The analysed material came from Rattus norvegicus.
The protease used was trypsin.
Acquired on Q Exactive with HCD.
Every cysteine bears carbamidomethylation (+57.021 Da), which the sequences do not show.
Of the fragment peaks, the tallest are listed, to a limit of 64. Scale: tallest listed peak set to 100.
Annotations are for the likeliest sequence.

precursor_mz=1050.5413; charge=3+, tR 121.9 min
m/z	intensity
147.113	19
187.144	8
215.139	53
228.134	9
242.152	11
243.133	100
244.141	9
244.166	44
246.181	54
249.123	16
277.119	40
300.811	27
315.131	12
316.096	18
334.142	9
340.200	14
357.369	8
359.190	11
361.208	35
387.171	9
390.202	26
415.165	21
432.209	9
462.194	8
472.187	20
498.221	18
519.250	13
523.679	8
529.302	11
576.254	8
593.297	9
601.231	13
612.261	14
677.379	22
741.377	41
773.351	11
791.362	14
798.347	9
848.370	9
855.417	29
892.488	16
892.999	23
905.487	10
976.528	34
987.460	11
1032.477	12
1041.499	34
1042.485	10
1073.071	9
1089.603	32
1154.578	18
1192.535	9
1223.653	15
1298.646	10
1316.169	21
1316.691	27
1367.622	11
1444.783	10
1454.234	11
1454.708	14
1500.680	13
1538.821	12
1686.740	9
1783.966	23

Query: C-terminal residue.
The residue is lysine (K).

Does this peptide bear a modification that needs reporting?
Modifications to report: none.

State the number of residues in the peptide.
Residues: 28.

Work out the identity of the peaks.
243.133: b2, 246.181: y2, 215.139: a2, 277.119: internal EF, 361.208: y3, 976.528: y9, 1089.603: y10, 390.202: b3, 1783.966: y16, 677.379: y6, 1316.169: y24++, 147.113: y1, 892.488: y16++, 249.123: internal EF-CO, 1223.653: y22++, 340.200: internal PNK, 791.362: b7, 519.250: b4, 315.131: internal EGQ, 773.351: b7-H2O, 1454.234: y26++, 987.460: b9-H2O, 905.487: y8, 1444.783: y13, 228.134: internal NL, 1073.071: y19++, 432.209: internal STKD, 462.194: internal FEGQ

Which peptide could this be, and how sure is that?
IEFEGQSVDFVDPNKQNLIAEVSTKDVK
Certainty: confident
Other contenders: none close

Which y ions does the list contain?
y1, y2, y3, y6, y8, y9, y10, y13, y16, y19, y22, y24 and y26.

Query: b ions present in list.
b2, b3, b4 and b7.